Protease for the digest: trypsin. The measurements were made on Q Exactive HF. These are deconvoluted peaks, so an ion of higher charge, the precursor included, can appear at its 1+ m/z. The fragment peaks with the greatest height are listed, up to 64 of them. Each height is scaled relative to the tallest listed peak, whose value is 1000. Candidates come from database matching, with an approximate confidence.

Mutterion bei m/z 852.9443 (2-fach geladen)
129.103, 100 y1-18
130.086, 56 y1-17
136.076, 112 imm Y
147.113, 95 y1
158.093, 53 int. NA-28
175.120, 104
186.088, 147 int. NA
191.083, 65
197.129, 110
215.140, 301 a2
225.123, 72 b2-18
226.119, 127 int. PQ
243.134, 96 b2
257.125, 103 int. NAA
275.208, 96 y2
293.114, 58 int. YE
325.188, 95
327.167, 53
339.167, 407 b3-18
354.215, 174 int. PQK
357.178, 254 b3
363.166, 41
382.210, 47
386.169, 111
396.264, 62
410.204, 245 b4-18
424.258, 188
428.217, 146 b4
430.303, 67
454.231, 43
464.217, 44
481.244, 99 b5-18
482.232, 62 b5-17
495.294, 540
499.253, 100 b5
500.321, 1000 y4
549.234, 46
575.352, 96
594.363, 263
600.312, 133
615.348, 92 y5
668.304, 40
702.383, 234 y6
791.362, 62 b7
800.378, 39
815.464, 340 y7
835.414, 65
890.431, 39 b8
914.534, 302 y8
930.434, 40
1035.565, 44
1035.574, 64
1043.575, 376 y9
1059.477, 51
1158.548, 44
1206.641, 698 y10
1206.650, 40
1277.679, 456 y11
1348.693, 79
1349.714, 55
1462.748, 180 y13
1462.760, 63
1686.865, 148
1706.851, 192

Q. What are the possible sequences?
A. EINAAYEVLSDPQKK 99%

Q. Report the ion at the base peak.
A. Peak m/z 500.321 -> y4: the last 4 residues (PQKK), charge 1+.

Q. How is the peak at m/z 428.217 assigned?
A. It is b4 at m/z 428.217: the first 4 residues (EINA), charge 1+.

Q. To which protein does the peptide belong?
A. Chaperone protein DnaJ (dnaJ2, A0ABY3Z798), residues 47 to 61.